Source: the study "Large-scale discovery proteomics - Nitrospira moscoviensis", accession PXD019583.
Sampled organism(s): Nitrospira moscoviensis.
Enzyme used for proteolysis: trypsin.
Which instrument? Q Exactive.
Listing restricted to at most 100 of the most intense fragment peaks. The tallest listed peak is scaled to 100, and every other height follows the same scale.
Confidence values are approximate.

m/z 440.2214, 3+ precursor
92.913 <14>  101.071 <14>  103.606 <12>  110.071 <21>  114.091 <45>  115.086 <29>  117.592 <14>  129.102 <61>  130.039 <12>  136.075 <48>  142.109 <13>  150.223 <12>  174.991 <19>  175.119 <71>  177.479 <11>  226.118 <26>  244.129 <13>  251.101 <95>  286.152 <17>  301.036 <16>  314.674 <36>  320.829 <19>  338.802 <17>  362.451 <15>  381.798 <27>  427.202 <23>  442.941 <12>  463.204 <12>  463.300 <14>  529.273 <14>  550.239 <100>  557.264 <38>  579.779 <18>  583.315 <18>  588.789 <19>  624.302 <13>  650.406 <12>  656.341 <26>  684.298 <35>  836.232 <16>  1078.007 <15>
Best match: AAEREVISC[+57.0215]QR
Estimated confidence: 99%
Lower-ranked matches: none
Modified residues: carbamidomethylation on C9
Chemical formula: C52H91N19O19S
Monoisotopic mass: 1317.6459 Da
Precursor error: -2.7 ppm
Explained intensity: 36%
Bonds covered: 7 of 10
Protein: RNA polymerase sigma factor SigA (rpoD, A0A0K2G9K6)
Residues: 273-283
Species: Nitrospira moscoviensis
Neutral mass: 1317.642 Da
Assignments:
* 101.071 = Q immonium
* 115.086 = a2
* 175.119 = y1
* 244.129 = a3
* 286.152 = y2-NH3
* 463.204 = y3
* 529.273 = a5
* 550.239 = y4
* 557.264 = b5
* 579.779 = y9-H2O++
* 588.789 = y9++
* 624.302 = y10++
* 656.341 = b6